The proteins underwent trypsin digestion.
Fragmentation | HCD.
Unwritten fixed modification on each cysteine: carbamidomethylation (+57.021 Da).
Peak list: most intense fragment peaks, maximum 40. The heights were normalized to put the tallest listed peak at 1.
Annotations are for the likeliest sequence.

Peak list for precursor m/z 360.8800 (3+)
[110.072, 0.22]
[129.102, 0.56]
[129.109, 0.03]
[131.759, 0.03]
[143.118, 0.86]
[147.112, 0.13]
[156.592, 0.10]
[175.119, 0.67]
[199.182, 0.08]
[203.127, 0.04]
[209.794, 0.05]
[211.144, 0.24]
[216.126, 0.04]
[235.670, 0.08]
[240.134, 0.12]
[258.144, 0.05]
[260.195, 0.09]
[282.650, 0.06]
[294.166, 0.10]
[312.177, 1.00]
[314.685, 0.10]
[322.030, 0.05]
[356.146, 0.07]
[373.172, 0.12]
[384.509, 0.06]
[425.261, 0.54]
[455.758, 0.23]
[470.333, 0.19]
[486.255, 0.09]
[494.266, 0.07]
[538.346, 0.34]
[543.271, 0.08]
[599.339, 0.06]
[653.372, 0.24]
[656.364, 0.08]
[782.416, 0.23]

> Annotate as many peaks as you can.
110.072  immonium H
143.118  a2
156.592  y2(2+)
175.119  y1
258.144  internal KQ[+0.9840]
294.166  y2-H2O
312.177  y2
373.172  internal KQ[+0.9840]D
425.261  y3
455.758  y7(2+)
486.255  internal IKQ[+0.9840]D
538.346  y4
543.271  b5
653.372  y5
656.364  b6
782.416  y6

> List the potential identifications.
GIKQ[+0.9840]DLIHR
Estimated probability: 90%
Alternative assignments: n/a

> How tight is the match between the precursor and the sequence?
That is an error of +8.7 ppm, since the calculated m/z is 360.8769.

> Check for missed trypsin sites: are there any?
Count: 1. Location: after K3.

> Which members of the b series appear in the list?
b5 and b6.

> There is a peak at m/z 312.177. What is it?
The ion y2 accounts for m/z 312.177: the last 2 residues (HR), charge 1+.